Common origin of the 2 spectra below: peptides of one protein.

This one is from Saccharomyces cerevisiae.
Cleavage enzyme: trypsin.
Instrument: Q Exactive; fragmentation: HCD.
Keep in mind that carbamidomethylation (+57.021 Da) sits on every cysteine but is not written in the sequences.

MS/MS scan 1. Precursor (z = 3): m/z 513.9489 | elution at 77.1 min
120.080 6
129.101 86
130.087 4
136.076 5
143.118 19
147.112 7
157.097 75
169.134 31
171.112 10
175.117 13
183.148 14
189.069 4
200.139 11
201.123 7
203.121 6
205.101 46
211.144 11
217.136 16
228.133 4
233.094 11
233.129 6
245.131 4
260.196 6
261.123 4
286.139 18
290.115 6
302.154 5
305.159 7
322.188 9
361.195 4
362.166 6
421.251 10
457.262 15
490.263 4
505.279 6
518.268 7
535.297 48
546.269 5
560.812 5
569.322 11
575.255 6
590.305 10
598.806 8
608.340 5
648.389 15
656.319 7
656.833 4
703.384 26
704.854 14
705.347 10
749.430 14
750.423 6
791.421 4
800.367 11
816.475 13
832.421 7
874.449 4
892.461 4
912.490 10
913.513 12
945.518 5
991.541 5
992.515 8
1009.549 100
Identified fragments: [(120.080, "immonium F"), (136.076, "immonium Y"), (143.118, "int. GI-28"), (171.112, "int. GI"), (175.117, "y1"), (189.069, "int. MG"), (200.139, "int. IN-28"), (205.101, "a2"), (228.133, "int. IN"), (233.094, "b2"), (233.129, "int. PY-28"), (261.123, "int. PY"), (290.115, "b3"), (302.154, "int. MGI"), (305.159, "y2-17"), (322.188, "y2"), (421.251, "y3"), (490.263, "int. KPYT"), (505.279, "y8^2"), (518.268, "y4-17"), (535.297, "y4"), (560.812, "y9-17^2"), (569.322, "y9^2"), (648.389, "y5"), (749.430, "y6"), (791.421, "b7"), (874.449, "b8-18"), (892.461, "b8"), (912.490, "y7"), (991.541, "y8-18"), (992.515, "y8-17"), (1009.549, "y8")]
Candidate peptides: {"TMGIKPYTINVFR": "99%"}

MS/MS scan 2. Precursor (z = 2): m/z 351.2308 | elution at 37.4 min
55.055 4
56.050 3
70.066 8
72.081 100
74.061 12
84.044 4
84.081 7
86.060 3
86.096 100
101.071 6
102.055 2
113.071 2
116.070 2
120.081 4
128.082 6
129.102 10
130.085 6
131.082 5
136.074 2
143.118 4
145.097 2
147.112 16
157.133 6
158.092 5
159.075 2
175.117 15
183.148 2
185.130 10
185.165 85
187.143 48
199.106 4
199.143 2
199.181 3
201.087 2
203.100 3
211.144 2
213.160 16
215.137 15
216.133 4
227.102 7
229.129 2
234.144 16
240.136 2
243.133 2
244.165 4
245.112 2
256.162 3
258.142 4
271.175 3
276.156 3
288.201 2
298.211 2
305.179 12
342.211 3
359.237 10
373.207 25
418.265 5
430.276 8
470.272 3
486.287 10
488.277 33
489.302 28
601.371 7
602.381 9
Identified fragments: [(72.081, "immonium V"), (84.081, "immonium K-17"), (86.096, "immonium L/I"), (129.102, "y1-18"), (130.085, "y1-17"), (131.082, "int. AS-28"), (147.112, "y1"), (157.133, "int. LA-28"), (159.075, "int. AS"), (185.130, "int. LA"), (185.165, "a2"), (213.160, "b2"), (216.133, "y2-18"), (234.144, "y2"), (256.162, "int. ALA"), (298.211, "int. LAL"), (305.179, "y3"), (418.265, "y4"), (489.302, "y5"), (602.381, "y6")]
Candidate peptides: {"VLALASK": "99%"}

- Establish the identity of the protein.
  Endoplasmic reticulum transmembrane helix translocase (SPF1, P39986).

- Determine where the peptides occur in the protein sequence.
  TMGIKPYTINVFR (248-260), VLALASK (635-641).

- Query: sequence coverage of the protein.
  20 of its 1215 residues (2%).